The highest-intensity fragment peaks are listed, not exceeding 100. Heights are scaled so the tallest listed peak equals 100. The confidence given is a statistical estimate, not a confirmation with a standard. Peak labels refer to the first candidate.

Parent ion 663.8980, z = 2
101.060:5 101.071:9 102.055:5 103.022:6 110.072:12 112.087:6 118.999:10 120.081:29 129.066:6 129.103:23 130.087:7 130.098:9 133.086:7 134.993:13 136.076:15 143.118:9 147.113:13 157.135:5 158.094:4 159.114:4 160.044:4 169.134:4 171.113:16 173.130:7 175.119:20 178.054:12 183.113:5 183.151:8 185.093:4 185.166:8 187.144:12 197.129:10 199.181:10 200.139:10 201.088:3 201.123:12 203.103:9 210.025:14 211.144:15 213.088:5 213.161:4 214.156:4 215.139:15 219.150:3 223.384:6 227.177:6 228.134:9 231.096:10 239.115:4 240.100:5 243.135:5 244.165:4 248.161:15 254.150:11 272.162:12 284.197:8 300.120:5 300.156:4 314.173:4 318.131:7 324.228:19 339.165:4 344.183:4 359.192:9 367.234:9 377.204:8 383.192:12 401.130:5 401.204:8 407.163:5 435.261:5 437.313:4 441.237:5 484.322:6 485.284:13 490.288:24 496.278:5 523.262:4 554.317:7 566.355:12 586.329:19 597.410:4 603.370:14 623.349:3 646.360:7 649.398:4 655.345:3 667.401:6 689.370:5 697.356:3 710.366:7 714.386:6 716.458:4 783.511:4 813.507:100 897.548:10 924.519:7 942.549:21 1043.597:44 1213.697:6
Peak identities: y1+ at 147.113; y2+ at 248.161; y3+ at 377.204; y4+ at 490.288; y5+ at 603.370; y6+ at 716.458; y7+ at 813.507; y8+ at 942.549; y9+ at 1043.597; y11+ at 1213.697; b2+ at 171.113; b3+ at 284.197; y1-H2O+ at 129.103; y1-NH3+ at 130.087; y3-H2O+ at 359.192; b4-H2O+ at 367.234; b5-H2O+ at 496.278; a2+ at 143.118; internal-GIT-H2O at 254.150; internal-GIT at 272.162; internal-PII at 324.228; internal-ITE at 344.183; internal-GITE at 401.204; internal-PIII at 437.313; internal-ITEP at 441.237; internal-PIIIE at 566.355; internal-PIIIET at 667.401; immonium E at 102.055
Candidate: LGITEPIIIETK, probability 0.99
Modifications: none | Molecular formula: C61H107N13O19 | Calculated monoisotopic mass: 1325.7806 Da | Backbone bonds with an ion: 11 of 11 | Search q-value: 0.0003 | Protein match: Protein ECM21 (ECM21, P38167) | Species: Saccharomyces cerevisiae | Observed mass: 1325.781 Da | Residues whose order the peaks leave open: none

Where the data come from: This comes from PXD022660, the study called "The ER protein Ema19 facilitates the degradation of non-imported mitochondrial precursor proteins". Species listed for the study: Chlamydomonas reinhardtii and Saccharomyces cerevisiae. Recorded for this sample: material: cell lysate; medium: full medium with 2% glucose; extract: GFP-Trap co-immunoprecipitation, on-bead tryptic digest. The protein sample was treated with trypsin for digestion. The instrument was Q Exactive HF. Fragments with a clear isotope pattern were recalculated as singly charged ions.